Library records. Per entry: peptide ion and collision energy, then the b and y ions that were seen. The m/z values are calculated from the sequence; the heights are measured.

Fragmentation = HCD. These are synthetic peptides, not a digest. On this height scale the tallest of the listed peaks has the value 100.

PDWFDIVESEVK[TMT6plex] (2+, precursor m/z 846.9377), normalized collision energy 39
mass 213.087; intensity 100; ion b(2)
mass 376.276; intensity 100; ion y(1)
mass 399.166; intensity 78; ion b(3)
mass 475.344; intensity 58; ion y(2)
mass 546.235; intensity 20; ion b(4)
mass 604.387; intensity 26; ion y(3)
mass 661.262; intensity 75; ion b(5)
mass 691.419; intensity 81; ion y(4)
mass 774.346; intensity 7; ion b(6)
mass 820.461; intensity 86; ion y(5)
mass 919.530; intensity 86; ion y(6)
mass 1032.614; intensity 24; ion y(7)
mass 1147.641; intensity 23; ion y(8)
mass 1294.709; intensity 10; ion y(9)

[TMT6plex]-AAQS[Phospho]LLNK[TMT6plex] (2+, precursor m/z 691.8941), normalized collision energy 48
mass 301.207; intensity 100; ion b(1)
mass 372.244; intensity 65; ion b(2)
mass 376.276; intensity 48; ion y(1)
mass 490.319; intensity 29; ion y(2)
mass 500.303; intensity 33; ion b(3)
mass 603.403; intensity 13; ion y(3)
mass 716.487; intensity 5; ion y(4)

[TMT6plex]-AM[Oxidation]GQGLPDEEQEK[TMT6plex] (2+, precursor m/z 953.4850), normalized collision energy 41
mass 301.207; intensity 94; ion b(1)
mass 376.276; intensity 100; ion y(1)
mass 448.243; intensity 10; ion b(2)
mass 505.318; intensity 45; ion y(2)
mass 552.275; intensity 2; ion y(7)^2
mass 633.377; intensity 39; ion y(3)
mass 690.344; intensity 18; ion b(5)
mass 762.419; intensity 24; ion y(4)
mass 803.428; intensity 9; ion b(6)
mass 891.462; intensity 36; ion y(5)
mass 1006.489; intensity 8; ion y(6)
mass 1015.508; intensity 2; ion b(8)
mass 1103.542; intensity 75; ion y(7)
mass 1216.626; intensity 5; ion y(8)
mass 1273.647; intensity 11; ion y(9)
mass 1401.706; intensity 1; ion y(10)
mass 1458.727; intensity 6; ion y(11)

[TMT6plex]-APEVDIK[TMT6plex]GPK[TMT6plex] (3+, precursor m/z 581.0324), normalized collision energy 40
mass 301.207; intensity 82; ion b(1)
mass 376.276; intensity 11; ion y(1)
mass 398.260; intensity 2; ion b(2)
mass 444.308; intensity 15; ion y(4)^2
mass 473.328; intensity 21; ion y(2)
mass 500.850; intensity 100; ion y(5)^2
mass 527.303; intensity 16; ion b(3)
mass 530.350; intensity 49; ion y(3)
mass 558.363; intensity 10; ion y(6)^2
mass 606.374; intensity 12; ion b(7)^2
mass 607.897; intensity 17; ion y(7)^2
mass 626.371; intensity 6; ion b(4)
mass 634.884; intensity 5; ion b(8)^2
mass 672.419; intensity 5; ion y(8)^2
mass 720.945; intensity 74; ion y(9)^2
mass 741.398; intensity 44; ion b(5)
mass 854.482; intensity 4; ion b(6)
mass 887.608; intensity 6; ion y(4)
mass 1000.692; intensity 2; ion y(5)
mass 1115.719; intensity 4; ion y(6)
mass 1211.740; intensity 1; ion b(7)

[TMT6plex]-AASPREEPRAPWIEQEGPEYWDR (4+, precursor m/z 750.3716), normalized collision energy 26
mass 175.119; intensity 83; ion y(1)
mass 290.146; intensity 6; ion y(2)
mass 356.719; intensity 17; ion b(5)^2
mass 408.561; intensity 17; ion b(9)^3
mass 421.240; intensity 9; ion b(6)^2
mass 432.240; intensity 10; ion b(10)^3
mass 433.196; intensity 15; ion y(6)^2
mass 459.276; intensity 5; ion b(3)
mass 461.706; intensity 7; ion y(7)^2
mass 476.225; intensity 9; ion y(3)
mass 485.761; intensity 100; ion b(7)^2
mass 526.618; intensity 10; ion b(12)^3
mass 564.312; intensity 11; ion b(13)^3
mass 607.327; intensity 60; ion b(14)^3
mass 639.289; intensity 21; ion y(4)
mass 650.013; intensity 31; ion b(15)^3
mass 693.027; intensity 78; ion b(16)^3
mass 712.034; intensity 33; ion b(17)^3
mass 744.385; intensity 10; ion b(18)^3
mass 787.399; intensity 78; ion b(19)^3
mass 789.423; intensity 5; ion b(12)^2
mass 841.754; intensity 22; ion b(20)^3
mass 845.965; intensity 4; ion b(13)^2
mass 865.384; intensity 17; ion y(6)
mass 922.405; intensity 37; ion y(7)
mass 942.122; intensity 73; ion b(22)^3
mass 1014.982; intensity 33; ion y(16)^2
mass 1039.037; intensity 5; ion b(16)^2
mass 1051.448; intensity 11; ion y(8)
mass 1179.506; intensity 11; ion y(9)

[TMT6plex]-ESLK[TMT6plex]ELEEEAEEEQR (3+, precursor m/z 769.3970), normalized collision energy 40
mass 175.119; intensity 70; ion y(1)
mass 303.178; intensity 100; ion y(2)
mass 359.213; intensity 44; ion b(1)
mass 432.220; intensity 30; ion y(3)
mass 446.245; intensity 37; ion b(2)
mass 458.797; intensity 19; ion b(4)^2
mass 523.318; intensity 60; ion b(5)^2
mass 559.329; intensity 22; ion b(3)
mass 561.263; intensity 37; ion y(4)
mass 579.860; intensity 28; ion b(6)^2
mass 644.382; intensity 47; ion b(7)^2
mass 690.305; intensity 9; ion y(5)
mass 708.903; intensity 50; ion b(8)^2
mass 761.342; intensity 33; ion y(6)
mass 773.424; intensity 62; ion b(9)^2
mass 808.943; intensity 32; ion b(10)^2
mass 873.464; intensity 26; ion b(11)^2
mass 874.431; intensity 8; ion y(12)^2
mass 916.587; intensity 3; ion b(4)
mass 930.973; intensity 4; ion y(13)^2
mass 937.985; intensity 10; ion b(12)^2
mass 974.489; intensity 9; ion y(14)^2
mass 1019.428; intensity 23; ion y(8)
mass 1045.629; intensity 4; ion b(5)
mass 1066.536; intensity 10; ion b(14)^2
mass 1148.470; intensity 16; ion y(9)
mass 1158.714; intensity 1; ion b(6)
mass 1261.554; intensity 18; ion y(10)
mass 1390.597; intensity 11; ion y(11)